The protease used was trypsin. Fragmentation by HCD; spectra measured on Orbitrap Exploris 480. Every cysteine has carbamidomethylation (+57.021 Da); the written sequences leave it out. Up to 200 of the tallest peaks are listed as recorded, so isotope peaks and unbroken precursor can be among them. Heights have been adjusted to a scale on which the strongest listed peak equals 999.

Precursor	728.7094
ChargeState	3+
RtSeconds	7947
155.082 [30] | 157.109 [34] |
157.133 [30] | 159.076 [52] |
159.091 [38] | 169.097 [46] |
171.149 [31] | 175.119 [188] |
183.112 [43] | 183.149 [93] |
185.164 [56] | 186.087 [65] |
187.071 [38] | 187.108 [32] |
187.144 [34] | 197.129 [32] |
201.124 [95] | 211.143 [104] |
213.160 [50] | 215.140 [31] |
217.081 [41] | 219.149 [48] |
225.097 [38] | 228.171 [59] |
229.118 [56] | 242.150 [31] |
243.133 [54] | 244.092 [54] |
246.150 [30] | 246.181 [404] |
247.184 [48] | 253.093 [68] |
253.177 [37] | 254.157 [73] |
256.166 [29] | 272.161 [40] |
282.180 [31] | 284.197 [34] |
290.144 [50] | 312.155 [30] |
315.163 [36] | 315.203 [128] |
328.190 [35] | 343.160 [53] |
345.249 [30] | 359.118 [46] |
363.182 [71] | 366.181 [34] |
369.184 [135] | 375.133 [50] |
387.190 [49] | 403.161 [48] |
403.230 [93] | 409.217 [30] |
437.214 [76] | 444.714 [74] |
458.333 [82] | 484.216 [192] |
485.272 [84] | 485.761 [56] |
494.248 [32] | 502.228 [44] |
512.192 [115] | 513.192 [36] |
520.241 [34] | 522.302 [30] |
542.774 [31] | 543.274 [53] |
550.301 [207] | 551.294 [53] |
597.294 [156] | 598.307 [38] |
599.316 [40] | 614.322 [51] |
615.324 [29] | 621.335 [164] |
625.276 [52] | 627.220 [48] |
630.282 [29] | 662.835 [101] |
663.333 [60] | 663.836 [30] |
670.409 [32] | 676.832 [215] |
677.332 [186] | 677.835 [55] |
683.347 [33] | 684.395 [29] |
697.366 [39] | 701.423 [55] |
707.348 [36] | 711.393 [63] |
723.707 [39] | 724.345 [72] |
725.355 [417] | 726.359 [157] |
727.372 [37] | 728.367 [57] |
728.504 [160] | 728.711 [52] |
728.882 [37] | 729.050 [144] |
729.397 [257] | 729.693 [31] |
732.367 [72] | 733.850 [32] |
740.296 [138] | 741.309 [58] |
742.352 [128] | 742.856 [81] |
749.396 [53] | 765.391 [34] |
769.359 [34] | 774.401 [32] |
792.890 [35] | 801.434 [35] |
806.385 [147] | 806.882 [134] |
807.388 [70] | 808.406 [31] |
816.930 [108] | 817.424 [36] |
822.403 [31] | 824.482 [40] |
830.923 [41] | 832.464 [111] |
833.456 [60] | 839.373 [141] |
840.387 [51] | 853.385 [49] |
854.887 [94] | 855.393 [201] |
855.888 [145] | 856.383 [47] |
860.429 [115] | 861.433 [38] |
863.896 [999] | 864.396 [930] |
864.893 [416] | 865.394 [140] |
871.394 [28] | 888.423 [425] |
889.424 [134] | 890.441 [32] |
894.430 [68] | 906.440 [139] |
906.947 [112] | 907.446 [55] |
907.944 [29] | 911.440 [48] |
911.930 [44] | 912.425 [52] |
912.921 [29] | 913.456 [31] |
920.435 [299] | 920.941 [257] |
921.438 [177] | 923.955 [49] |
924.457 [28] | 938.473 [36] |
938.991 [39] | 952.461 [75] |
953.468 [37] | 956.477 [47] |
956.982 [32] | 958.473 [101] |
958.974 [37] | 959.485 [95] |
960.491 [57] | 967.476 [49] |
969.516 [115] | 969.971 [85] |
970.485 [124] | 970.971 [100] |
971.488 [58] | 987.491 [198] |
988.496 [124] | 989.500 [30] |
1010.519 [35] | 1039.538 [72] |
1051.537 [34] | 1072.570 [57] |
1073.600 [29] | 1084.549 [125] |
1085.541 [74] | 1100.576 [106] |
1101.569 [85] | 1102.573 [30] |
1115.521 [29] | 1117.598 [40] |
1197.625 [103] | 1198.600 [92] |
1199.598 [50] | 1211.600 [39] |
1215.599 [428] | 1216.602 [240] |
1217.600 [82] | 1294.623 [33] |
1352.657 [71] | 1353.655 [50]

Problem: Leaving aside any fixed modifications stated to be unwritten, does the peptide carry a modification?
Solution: No, nothing to report.

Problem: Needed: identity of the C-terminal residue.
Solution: Lysine, symbol K.

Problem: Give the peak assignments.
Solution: 185.164 (internal VL-CO) | 201.124 (internal DL-CO) | 213.160 (internal VL) | 225.097 (internal DH-CO) | 228.171 (y2-H2O) | 229.118 (internal DL) | 242.150 (internal LQ) | 244.092 (internal QD) | 246.181 (y2) | 247.184 (y2 M+1) | 253.093 (internal DH) | 254.157 (b2) | 290.144 (b5-H2O 2+) | 345.249 (y3) | 363.182 (b6 2+) | 369.184 (b3) | 375.133 (internal MQD) | 444.714 (b7 2+) | 458.333 (y4) | 484.216 (b4) | 494.248 (b8 2+) | 512.192 (internal DHMQ) | 513.192 (internal DHMQ M+1) | 520.241 (internal DLQY) | 542.774 (y9 2+) | 597.294 (b5) | 599.316 (y10 2+) | 676.832 (b11 2+) | 677.332 (b11 2+ M+1) | 677.835 (b11 2+ M+2) | 684.395 (y6-NH3) | 697.366 (a6) | 701.423 (y6) | 707.348 (b6-H2O) | 725.355 (b6) | 726.359 (b6 M+1) | 728.711 (parent 3+) | 733.850 (b12-NH3 2+) | 742.352 (b12 2+) | 742.856 (b12 2+ M+1) | 806.385 (b13 2+) | 806.882 (b13 2+ M+1) | 807.388 (b13 2+ M+2) | 832.464 (y7) | 854.887 (b14-H2O 2+) | 855.393 (b14-NH3 2+) | 855.888 (b14-NH3 2+ M+1) | 856.383 (b14-NH3 2+ M+2) | 860.429 (a7) | 861.433 (a7 M+1) | 863.896 (b14 2+) | 864.396 (b14 2+ M+1) | 864.893 (b14 2+ M+2) | 865.394 (b14 2+ M+3) | 871.394 (b7-NH3) | 888.423 (b7) | 889.424 (b7 M+1) | 911.440 (b15-H2O 2+) | 911.930 (b15-NH3 2+) | 912.425 (b15-NH3 2+ M+1) | 912.921 (b15-NH3 2+ M+2) | 920.435 (b15 2+) | 920.941 (b15 2+ M+1) | 921.438 (b15 2+ M+2) | 969.516 (y8) | 969.971 (b16 2+) | 987.491 (b8) | 988.496 (b8 M+1) | 989.500 (b8 M+2) | 1072.570 (a9) | 1084.549 (y9) | 1100.576 (b9) | 1197.625 (y10) | 1215.599 (b10) | 1216.602 (b10 M+1) | 1217.600 (b10 M+2) | 1352.657 (b11) | 1353.655 (b11 M+1)

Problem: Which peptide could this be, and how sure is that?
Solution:
1. RPDDLQYVLDHMQDLVVK: 0.99

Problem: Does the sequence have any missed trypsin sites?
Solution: The peptide contains none.

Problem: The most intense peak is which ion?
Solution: The identity of the m/z 863.896 peak is b14 2+: the first 14 residues (RPDDLQYVLDHMQD), charge 2+.

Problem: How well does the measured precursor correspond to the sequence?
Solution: A theoretical m/z of 728.7088 puts the error at +0.9 ppm.

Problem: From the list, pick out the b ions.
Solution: b2, b3, b4, b5, b6, b7, b8, b9, b10, b11, b12, b13, b14, b15 and b16.